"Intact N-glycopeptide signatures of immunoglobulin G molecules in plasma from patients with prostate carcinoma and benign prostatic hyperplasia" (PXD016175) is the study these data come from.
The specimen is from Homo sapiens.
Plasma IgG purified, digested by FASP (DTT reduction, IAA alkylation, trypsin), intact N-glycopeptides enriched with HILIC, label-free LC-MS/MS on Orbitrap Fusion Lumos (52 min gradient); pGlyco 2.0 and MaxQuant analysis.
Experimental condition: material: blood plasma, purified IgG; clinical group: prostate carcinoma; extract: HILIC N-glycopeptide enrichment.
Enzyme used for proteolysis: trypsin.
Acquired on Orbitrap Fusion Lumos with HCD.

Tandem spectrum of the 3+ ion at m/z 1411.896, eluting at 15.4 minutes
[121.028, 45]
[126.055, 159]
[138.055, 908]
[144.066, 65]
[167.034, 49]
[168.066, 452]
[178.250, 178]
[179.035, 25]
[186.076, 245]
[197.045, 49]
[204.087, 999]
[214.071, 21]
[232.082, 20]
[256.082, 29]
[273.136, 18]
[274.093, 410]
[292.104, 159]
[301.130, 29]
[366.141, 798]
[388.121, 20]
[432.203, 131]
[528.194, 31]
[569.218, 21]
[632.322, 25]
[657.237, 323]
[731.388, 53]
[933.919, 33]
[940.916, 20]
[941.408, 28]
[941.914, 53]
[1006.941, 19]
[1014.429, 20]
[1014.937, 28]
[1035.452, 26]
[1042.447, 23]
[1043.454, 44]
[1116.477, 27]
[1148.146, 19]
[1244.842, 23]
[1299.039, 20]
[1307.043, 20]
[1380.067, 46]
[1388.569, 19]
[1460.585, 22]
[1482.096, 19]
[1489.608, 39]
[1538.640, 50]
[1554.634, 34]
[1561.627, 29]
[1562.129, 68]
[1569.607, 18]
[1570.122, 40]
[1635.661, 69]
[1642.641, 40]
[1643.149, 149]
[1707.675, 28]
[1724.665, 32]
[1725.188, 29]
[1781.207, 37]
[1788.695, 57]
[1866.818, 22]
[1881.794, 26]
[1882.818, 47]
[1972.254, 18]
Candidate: HYTNSSQDVTVPC[Carbamidomethyl]R with an N-glycan of about 2570 Da, composition not settled
Confidence: probable, 90%
Not ruled out: none
Observed mass: 4232.666 Da
Interpreted peaks: 138.055 is HexNAc fragment; 144.066 is HexNAc fragment; 168.066 is HexNAc-2H2O; 186.076 is HexNAc-H2O; 204.087 is HexNAc; 273.136 is a2; 274.093 is NeuAc-H2O; 292.104 is NeuAc; 301.130 is b2; 366.141 is HexHexNAc; 432.203 is y3; 528.194 is Hex2HexNAc; 632.322 is y5; 657.237 is HexHexNAcNeuAc; 731.388 is y6; 933.919 is Y1(2+); 1014.429 is b9-H2O; 1035.452 is Y2(2+); 1116.477 is b10-NH3; 1866.818 is Y1